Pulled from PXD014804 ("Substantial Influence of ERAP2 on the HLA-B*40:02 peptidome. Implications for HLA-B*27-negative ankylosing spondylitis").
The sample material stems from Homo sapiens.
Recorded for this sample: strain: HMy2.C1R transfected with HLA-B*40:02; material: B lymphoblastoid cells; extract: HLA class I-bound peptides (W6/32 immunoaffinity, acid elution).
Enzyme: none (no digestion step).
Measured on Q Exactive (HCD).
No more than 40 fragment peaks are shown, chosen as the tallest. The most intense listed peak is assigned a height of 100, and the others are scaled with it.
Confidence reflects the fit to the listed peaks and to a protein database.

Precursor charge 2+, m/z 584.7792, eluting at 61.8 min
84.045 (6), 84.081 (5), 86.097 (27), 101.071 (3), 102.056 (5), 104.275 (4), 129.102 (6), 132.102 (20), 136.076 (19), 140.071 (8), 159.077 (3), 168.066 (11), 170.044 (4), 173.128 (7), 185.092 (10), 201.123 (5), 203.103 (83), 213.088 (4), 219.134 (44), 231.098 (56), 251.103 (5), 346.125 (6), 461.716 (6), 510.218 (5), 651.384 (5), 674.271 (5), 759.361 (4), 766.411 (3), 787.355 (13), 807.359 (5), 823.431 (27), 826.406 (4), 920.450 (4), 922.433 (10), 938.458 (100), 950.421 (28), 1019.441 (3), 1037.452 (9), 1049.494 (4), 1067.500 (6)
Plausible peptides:
- TEDGDRLYSL, probability 0.99
Modified residues: none | Precursor mass error: +2.6 ppm | Cleavages seen: 9 of 9
Matched peaks: 132.102 is y1 | 219.134 is y2 | 651.384 is y5 | 766.411 is y6 | 823.431 is y7 | 938.458 is y8 | 1067.500 is y9 | 231.098 is b2 | 346.125 is b3 | 674.271 is b6 | 787.355 is b7 | 950.421 is b8 | 1037.452 is b9 | 201.123 is y2-H2O | 920.450 is y8-H2O | 1049.494 is y9-H2O | 213.088 is b2-H2O | 1019.441 is b9-H2O | 203.103 is a2 | 759.361 is a7 | 922.433 is a8 | 251.103 is internal YS | 84.045 is immonium E-H2O | 86.097 is immonium L/I | 102.056 is immonium E | 136.076 is immonium Y